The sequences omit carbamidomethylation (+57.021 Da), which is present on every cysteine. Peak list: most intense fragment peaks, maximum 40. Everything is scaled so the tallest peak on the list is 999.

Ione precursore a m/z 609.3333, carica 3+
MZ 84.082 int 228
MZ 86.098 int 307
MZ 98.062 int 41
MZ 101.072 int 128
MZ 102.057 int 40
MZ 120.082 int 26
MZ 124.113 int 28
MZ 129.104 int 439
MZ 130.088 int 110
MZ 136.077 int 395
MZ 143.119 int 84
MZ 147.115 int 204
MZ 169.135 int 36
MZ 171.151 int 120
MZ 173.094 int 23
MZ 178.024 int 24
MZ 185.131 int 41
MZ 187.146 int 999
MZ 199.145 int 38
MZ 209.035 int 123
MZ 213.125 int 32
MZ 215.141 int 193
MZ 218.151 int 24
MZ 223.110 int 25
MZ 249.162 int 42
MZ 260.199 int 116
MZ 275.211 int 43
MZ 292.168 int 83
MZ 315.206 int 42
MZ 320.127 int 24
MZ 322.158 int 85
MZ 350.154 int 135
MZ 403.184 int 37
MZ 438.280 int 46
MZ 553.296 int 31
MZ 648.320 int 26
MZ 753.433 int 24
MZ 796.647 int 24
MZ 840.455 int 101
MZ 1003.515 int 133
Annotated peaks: no ion series assigned
Best hit: unidentified

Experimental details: The biological source of the sample is Borreliella burgdorferi. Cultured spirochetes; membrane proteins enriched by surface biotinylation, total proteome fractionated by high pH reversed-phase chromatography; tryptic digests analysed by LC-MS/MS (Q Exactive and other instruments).